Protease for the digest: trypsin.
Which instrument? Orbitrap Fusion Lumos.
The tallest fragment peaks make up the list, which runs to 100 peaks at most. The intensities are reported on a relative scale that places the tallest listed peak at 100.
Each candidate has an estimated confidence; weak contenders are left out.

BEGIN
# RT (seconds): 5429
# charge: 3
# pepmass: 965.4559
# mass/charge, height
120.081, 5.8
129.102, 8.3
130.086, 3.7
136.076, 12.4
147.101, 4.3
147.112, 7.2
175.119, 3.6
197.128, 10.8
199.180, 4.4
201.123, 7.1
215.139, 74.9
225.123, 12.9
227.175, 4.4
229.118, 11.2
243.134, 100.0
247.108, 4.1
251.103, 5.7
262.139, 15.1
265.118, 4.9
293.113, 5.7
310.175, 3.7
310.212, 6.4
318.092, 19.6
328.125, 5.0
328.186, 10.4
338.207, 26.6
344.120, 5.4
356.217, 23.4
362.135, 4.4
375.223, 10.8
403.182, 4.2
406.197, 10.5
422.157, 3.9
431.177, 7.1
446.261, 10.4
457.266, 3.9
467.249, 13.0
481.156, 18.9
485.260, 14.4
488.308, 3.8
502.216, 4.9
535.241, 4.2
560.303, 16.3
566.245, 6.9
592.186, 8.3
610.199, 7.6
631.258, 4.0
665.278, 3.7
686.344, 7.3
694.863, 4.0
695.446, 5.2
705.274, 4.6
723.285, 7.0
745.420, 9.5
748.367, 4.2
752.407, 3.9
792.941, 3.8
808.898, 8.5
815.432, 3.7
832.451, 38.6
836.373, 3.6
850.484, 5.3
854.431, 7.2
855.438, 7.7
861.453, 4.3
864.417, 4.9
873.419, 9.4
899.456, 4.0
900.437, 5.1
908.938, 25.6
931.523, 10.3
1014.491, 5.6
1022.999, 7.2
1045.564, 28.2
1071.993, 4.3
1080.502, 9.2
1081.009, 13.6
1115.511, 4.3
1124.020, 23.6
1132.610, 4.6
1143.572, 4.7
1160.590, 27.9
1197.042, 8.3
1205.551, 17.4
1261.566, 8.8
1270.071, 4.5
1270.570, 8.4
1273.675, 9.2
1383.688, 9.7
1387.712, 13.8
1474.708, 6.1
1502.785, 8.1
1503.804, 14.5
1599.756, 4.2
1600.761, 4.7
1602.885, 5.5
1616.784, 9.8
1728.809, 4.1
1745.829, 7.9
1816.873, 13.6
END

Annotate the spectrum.
ion	m/z
y1	147.112
y2	262.139
y3	375.223
y4	446.261
y5	560.303
y6	745.420
y7	832.451
y8	931.523
y9	1045.564
y10	1160.590
y11	1273.675
y12	1387.712
y14	1616.784
y14^2	808.898
y15	1745.829
y15^2	873.419
y16	1816.873
y16^2	908.938
y18^2	1022.999
y19^2	1080.502
y20^2	1124.020
y21^2	1205.551
y22^2	1270.071
b2	243.134
b3	356.217
b4	485.260
y1-H2O	129.102
y1-NH3	130.086
y7-NH3	815.432
y10-NH3	1143.572
y14-NH3	1599.756
y15-NH3	1728.809
y15-H2O^2	864.417
y19-NH3^2	1071.993
y20-NH3^2	1115.511
y21-NH3^2	1197.042
y22-NH3^2	1261.566
b2-H2O	225.123
b3-H2O	338.207
b4-H2O	467.249
a2	215.139
a4	457.266
int. LL-CO	199.180
int. DI-CO	201.123
int. LL	227.175
int. DI	229.118
int. YS	251.103
int. EY-CO	265.118
int. EY	293.113
int. SDD	318.092
int. NDN	344.120
int. LEY	406.197
int. SDDI	431.177
int. YSDD	481.156
immonium Y	136.076
y19^2 iso1	1081.009
y22^2 iso1	1270.570
y14-NH3 iso1	1600.761

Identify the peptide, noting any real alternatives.
* ELLEYSDDIAENDNLDNVSK(+57.02)NALDK | highly likely, 90%

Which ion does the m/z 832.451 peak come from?
At m/z 832.451: y7, corresponding to the last 7 residues (SKNALDK), charge 1+.